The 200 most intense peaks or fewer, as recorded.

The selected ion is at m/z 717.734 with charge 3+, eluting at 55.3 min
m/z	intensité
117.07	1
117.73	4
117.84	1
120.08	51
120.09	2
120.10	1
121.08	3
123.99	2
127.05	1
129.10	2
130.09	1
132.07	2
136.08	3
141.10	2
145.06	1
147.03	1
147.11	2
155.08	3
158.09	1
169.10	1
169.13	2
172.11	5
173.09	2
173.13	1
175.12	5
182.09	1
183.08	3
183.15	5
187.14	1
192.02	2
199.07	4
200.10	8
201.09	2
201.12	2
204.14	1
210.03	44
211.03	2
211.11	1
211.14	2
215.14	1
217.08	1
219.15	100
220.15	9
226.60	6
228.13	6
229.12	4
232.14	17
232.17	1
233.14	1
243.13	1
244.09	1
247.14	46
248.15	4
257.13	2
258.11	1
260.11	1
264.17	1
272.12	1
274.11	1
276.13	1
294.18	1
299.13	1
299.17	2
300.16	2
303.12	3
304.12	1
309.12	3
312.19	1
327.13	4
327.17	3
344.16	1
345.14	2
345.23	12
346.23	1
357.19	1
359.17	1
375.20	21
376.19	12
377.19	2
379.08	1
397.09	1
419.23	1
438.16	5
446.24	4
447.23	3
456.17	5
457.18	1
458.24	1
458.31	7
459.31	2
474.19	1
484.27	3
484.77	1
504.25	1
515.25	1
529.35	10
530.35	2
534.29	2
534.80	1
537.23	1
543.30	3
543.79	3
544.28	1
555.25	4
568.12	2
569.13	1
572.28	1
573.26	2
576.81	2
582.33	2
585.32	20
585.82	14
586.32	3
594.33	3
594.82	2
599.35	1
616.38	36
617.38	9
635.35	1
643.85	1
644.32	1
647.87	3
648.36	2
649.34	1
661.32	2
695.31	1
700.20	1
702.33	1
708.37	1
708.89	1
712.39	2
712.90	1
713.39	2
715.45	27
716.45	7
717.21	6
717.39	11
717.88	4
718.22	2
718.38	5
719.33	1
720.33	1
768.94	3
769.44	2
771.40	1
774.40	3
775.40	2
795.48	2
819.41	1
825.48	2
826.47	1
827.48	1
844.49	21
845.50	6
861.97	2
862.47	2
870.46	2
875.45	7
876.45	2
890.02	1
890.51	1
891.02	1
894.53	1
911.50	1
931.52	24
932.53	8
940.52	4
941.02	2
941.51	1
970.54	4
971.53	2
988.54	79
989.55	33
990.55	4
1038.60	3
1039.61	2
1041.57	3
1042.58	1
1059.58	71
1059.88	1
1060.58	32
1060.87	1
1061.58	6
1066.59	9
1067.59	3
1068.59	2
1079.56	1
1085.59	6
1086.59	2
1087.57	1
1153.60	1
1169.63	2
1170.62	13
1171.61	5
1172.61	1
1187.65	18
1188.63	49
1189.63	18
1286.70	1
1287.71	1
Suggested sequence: GDVTEIRVPVPLTLEQQEK [0.99]
Molecular formula: C94H159N25O32; Calculated mass: 2150.1583 Da; Matched intensity: 19%; Bonds covered: 13 of 18; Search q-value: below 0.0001; Order not fixed by the main ion series: G1-V3, E15-E18
Labelled peaks:
y1-H2O	129.10
y1-NH3	130.09
a2	145.06
y1	147.11
b3	272.12
b9++	484.27
b9++ iso1	484.77
y4-NH3	515.25
y9-H2O++	534.29
y9++	543.30
y9++ iso1	543.79
b11++	582.33
y5	661.32
y13++	768.94
y13++ iso1	769.44
b7	771.40
y6	774.40
y6 iso1	775.40
y14++	825.48
b8	870.46
y7	875.45
y15++	890.02
y16-H2O++	931.52
y16++	940.52
y16++ iso1	941.02
y8-H2O	970.54
y8	988.54
y8 iso1	989.55
y8 iso2	990.55
a10	1038.60
a10 iso1	1039.61
b10	1066.59
b10 iso1	1067.59
b10 iso2	1068.59
y9	1085.59
y9 iso1	1086.59
Probably co-isolated: FVQAGSEVSALLGR/2 at m/z 717.40, with y1 175.12, y2 232.14, b2 247.14, y3 345.23, b3 375.20, b4 446.24, y4 458.31, y5 529.35, y6 616.38, y7 715.45, y8 844.49, y11 1059.58, y12 1187.65, y13 1286.70

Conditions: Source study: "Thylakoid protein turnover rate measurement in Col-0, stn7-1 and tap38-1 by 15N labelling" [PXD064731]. The sample material stems from Arabidopsis thaliana. Sample conditions: strain: Col-0; genotype: wild type; treatment: 15N metabolic labelling. Digestion protease: trypsin. These are HCD spectra acquired on Orbitrap Exploris 240.